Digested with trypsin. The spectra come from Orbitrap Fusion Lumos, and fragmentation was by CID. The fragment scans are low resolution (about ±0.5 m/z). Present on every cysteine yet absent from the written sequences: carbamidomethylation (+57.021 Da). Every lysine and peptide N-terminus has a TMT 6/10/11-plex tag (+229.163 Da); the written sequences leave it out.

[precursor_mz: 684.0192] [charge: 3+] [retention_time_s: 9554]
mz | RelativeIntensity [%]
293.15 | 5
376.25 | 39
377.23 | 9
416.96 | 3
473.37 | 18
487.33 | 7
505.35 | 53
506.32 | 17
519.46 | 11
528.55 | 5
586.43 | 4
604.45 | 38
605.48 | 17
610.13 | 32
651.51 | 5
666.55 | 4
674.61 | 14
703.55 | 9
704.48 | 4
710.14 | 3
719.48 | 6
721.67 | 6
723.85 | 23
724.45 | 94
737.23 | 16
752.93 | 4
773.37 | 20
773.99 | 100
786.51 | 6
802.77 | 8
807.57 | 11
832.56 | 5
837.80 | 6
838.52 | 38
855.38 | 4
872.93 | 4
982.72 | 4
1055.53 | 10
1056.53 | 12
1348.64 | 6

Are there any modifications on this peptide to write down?
No, there is none to report.

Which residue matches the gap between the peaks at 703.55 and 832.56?
For a gap of 129.01, the match is glutamate (E), with residue mass 129.04.

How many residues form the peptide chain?
Its length is 13 residues.

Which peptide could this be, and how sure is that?
NGMYCSLYEVVEK
Est. probability: 99%

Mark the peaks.
376.25 y1; 377.23 y1 isotope; 416.96 y5++; 487.33 y2-H2O; 505.35 y2; 506.32 y2 isotope; 519.46 b7-H2O++; 528.55 b7++; 586.43 y3-H2O; 604.45 y3; 605.48 y3 isotope; 610.13 b8++; 674.61 b9++; 703.55 y4; 704.48 y4 isotope; 723.85 b10++; 773.37 b11++; 832.56 y5; 837.80 b12++; 855.38 b5; 1055.53 b7